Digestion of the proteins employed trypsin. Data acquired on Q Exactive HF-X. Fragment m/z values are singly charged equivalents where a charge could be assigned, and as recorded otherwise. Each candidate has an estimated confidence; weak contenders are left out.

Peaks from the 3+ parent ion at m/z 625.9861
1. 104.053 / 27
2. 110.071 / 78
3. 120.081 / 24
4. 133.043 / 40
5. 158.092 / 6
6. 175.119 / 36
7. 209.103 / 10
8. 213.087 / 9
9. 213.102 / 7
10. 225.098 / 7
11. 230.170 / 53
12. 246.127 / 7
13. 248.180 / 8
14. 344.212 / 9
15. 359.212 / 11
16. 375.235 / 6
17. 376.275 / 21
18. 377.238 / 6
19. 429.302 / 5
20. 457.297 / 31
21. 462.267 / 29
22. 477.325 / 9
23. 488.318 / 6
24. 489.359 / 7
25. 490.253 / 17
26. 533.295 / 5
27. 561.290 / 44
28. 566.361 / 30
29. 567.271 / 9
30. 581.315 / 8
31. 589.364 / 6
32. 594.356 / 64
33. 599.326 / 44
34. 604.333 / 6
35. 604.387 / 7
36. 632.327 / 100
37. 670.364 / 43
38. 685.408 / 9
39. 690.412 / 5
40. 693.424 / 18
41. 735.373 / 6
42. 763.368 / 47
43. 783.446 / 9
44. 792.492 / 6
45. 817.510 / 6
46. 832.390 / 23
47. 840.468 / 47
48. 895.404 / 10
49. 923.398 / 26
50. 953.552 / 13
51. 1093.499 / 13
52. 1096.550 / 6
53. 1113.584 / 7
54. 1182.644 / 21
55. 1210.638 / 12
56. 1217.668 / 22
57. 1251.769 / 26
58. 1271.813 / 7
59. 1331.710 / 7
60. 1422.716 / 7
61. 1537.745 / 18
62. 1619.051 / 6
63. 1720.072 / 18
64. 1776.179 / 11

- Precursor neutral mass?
  1874.936 Da, where the mass equals 3 times (m/z − 1.00728).

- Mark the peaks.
  175.12 [y1] | 375.24 [y3] | 462.27 [y4] | 599.33 [y5] | 670.36 [y6] | 783.45 [y7] | 840.47 [y8] | 953.55 [y9] | 1113.58 [y10] | 359.21 [b1] | 490.25 [b2] | 561.29 [b3] | 632.33 [b4] | 763.37 [b5] | 923.40 [b6] | 1093.50 [b8] | 158.09 [y1-NH3] | 581.32 [y5-H2O] | 1096.55 [y10-NH3] | 533.30 [a3] | 604.33 [a4] | 735.37 [a5] | 895.40 [a6] | 209.10 [internal-AH] | 225.10 [internal-HS] | 104.05 [immonium M] | 110.07 [immonium H] | 133.04 [immonium C(cam)] | 230.17 [intact tag]

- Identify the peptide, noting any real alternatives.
  [+229.1629]-EMAAMC[+57.0215]LGLAHSLSR
Assignment confidence: very strong, 99%

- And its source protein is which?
  Nucleolar protein 58 (NOP58, Q9Y2X3), residues 134 to 148.